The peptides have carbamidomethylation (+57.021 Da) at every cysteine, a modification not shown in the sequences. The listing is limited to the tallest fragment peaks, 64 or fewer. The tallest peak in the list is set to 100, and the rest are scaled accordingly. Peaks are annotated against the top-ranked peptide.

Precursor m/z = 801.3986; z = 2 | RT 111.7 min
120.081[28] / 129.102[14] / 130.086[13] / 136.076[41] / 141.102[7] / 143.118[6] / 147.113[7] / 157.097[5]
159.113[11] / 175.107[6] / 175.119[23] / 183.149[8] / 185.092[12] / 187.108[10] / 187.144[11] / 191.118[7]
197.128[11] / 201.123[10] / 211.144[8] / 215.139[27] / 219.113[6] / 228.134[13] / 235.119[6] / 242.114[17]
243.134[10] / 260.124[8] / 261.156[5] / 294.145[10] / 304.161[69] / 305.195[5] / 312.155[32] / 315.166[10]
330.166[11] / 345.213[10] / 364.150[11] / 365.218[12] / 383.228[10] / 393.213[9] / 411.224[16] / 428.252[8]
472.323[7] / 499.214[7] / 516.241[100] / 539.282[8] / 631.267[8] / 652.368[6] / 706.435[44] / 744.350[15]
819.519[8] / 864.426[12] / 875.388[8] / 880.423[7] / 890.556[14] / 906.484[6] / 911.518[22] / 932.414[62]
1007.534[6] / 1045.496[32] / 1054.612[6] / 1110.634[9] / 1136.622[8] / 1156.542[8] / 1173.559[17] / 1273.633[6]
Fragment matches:
175.119: y1 +R
304.161: y2 +E
516.241: y4 +PD
631.267: y5 +D
744.350: y6 +L
875.388: y7 +M
932.414: y8 +G
1045.496: y9 +L
1173.559: y10 +Q
243.134: b2 +EL
330.166: b3 +S
499.214: y4-NH3
312.155: b3-H2O
411.224: b4-H2O
539.282: b5-H2O
652.368: b6-H2O
215.139: a2
159.113: int SV-CO
187.108: int SV
201.123: int LS
228.134: int VQ
315.166: int SVQ
428.252: int LSVQ
Possible identities: {"ELSVQLGMLDPDER": "99%"}
Chemical formula: C67H112N18O25S
Calculated monoisotopic mass: 1600.7767 Da
Precursor error: +3.7 ppm
Intensity explained: 53%
Backbone bonds with an ion: 11 of 13
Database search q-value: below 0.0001
Measured neutral mass: 1600.783 Da
Order not fixed by the main ion series: E1-L2, P11-D12

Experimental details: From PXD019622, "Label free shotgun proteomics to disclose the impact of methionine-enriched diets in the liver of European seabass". Sample from Dicentrarchus labrax. Recorded for this sample: material: liver; time: 85 days of feeding. Digestion enzyme: trypsin. Instrument for these spectra: Q Exactive.